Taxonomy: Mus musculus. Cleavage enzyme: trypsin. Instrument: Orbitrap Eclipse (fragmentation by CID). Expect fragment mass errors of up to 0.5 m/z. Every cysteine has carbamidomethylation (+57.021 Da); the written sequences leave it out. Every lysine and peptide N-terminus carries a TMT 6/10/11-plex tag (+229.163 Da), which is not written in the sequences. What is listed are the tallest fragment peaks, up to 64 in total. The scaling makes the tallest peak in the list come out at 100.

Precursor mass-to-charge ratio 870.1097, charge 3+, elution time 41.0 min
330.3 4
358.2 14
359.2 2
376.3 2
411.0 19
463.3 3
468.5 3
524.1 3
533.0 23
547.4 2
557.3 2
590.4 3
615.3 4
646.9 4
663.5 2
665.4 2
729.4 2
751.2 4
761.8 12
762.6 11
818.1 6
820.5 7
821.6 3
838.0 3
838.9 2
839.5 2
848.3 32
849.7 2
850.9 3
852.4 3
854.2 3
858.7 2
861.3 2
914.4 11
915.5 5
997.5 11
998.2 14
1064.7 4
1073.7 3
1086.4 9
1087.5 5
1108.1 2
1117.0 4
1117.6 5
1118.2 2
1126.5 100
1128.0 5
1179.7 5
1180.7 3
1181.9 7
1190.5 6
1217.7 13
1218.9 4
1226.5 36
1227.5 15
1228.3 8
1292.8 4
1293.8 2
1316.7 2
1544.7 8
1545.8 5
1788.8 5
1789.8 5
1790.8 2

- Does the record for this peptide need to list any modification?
  No modifications to list.

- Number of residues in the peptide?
  Its length is 17 residues.

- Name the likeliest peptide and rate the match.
  1. QPCPSDGDMVIDEDKSK, probability 99%

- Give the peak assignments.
  330.3: a1, 358.2: b1, 359.2: b1 isotope, 376.3: y1, 411.0: y3 2+, 463.3: y2, 468.5: y4 2+, 533.0: y5 2+, 590.4: y6 2+, 615.3: b3, 646.9: y7 2+, 761.8: y9 2+, 820.5: y3, 821.6: y3 isotope, 848.3: y11 2+, 914.4: b6, 915.5: b6 isotope, 997.5: y14 2+, 1064.7: y5, 1073.7: b15 2+, 1086.4: b8, 1087.5: b8 isotope, 1126.5: y16 2+, 1179.7: y6, 1180.7: y6 isotope, 1292.8: y7, 1293.8: y7 isotope, 1316.7: b10, 1544.7: b12, 1545.8: b12 isotope, 1788.8: b14, 1789.8: b14 isotope

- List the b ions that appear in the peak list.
  b1, b3, b6, b8, b10, b12, b14 and b15.